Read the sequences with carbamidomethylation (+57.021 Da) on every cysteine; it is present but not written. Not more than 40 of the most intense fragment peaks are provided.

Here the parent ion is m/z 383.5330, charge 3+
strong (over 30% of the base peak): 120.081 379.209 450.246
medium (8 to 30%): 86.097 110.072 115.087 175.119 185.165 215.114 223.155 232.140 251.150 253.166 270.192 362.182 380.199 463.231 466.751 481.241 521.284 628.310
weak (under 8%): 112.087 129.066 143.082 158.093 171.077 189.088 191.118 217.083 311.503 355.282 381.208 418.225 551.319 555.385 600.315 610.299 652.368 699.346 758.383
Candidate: HLETFAAFGR
Certainty: 99%
Also possible: none in contention
Calculated mass: 1147.5774 Da; Intensity explained: 75%; Bond coverage: 7 of 9; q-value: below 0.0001; Protein match: Uncharacterized protein (FRAAL4662, Q0RGT2); Location: 88-97; Measured neutral mass: 1147.577 Da; Order taken from the database: H1-L2, E3-T4
Matched peaks:
| m/z | ion |
|---|---|
| 120.08 | immonium F |
| 450.25 | y4 |
| 379.21 | y3 |
| 251.15 | b2 |
| 175.12 | y1 |
| 521.28 | y5 |
| 110.07 | immonium H |
| 481.24 | b4 |
| 463.23 | b4-H2O |
| 232.14 | y2 |
| 86.10 | immonium L/I |
| 362.18 | b3-H2O |
| 223.16 | a2 |
| 628.31 | b5 |
| 115.09 | internal-AA-CO |
| 215.11 | y2-NH3 |
| 158.09 | y1-NH3 |
| 610.30 | b5-H2O |
| 699.35 | b6 |
| 600.32 | a5 |
| 112.09 | immonium R-NH3 |
| 143.08 | internal-AA |

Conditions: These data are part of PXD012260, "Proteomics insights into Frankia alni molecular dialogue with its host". Derived from Frankia alni ACN14a. Experimental condition: strain: ACN14a. Digestion protease: trypsin. Source instrument: Q Exactive.